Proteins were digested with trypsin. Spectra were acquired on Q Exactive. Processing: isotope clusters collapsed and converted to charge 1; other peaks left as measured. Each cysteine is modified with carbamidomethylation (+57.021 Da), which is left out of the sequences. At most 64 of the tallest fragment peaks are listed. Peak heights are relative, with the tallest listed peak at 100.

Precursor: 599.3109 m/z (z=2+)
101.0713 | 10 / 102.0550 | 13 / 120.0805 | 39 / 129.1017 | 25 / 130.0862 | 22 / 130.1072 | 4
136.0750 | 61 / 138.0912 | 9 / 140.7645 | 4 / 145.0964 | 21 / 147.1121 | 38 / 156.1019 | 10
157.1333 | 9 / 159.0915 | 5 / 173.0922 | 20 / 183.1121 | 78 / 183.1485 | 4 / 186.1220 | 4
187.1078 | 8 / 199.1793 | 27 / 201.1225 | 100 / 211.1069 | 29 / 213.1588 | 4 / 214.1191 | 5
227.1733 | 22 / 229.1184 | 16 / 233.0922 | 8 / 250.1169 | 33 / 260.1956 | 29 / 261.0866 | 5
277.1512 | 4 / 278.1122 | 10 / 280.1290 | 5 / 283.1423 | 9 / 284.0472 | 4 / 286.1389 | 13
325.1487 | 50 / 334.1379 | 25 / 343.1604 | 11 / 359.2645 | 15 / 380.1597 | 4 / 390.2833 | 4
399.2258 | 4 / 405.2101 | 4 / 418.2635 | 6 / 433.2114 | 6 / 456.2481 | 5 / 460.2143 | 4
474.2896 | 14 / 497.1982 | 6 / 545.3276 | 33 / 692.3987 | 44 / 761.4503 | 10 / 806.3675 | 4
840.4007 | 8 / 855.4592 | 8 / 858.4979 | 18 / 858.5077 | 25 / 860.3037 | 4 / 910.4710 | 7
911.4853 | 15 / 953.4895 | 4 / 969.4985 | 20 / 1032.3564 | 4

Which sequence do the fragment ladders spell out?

With m/z 599.3109 and charge 2+, the precursor has a neutral mass of 1196.607 Da.

y series, reading in from the C-terminus, initial value water plus a proton (19.018):
y1 147.1121: +128.0943 = K
y2 260.1956: +113.0835 = L/I
y3 359.2645: +99.0689 = V
y4 474.2896: +115.0251 = D
y5 545.3276: +71.0380 = A
y6 692.3987: +147.0711 = F
y7 855.4592: +163.0605 = Y
y8 969.4985: +114.0393 = N
From the final y ion to the full peptide (MH+): 228.12 = a gap that could be D + L/I, or E + V

b ions: N-terminus first, starting mass one proton (1.007):
b2 229.1184: +228.1111 = a gap that could be D + L/I, or E + V, or M + P
b3 343.1604: +114.0420 = N

Together the steps give [228.1111 Da]NYFADVLK, with each open stretch written as its mass. Leu and Ile weigh the same, so both are written L.

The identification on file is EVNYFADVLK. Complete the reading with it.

- EV: calculated 228.111, observed 228.1111
The peptide's calculated mass is 1196.608 Da.

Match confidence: very high, 99%
Fragment annotation:
147.1121: y1
260.1956: y2
359.2645: y3
474.2896: y4
545.3276: y5
692.3987: y6
855.4592: y7
969.4985: y8
229.1184: b2
343.1604: b3
129.1017: y1-H2O
130.0862: y1-NH3
211.1069: b2-H2O
325.1487: b3-H2O
102.0550: a1
201.1225: a2
186.1220: int VN-CO
213.1588: int VL
214.1191: int VN
250.1169: int NY-CO
278.1122: int NY
286.1389: int ADV
334.1379: int FAD
399.2258: int ADVL
497.1982: int YFAD
120.0805: F immonium
136.0750: Y immonium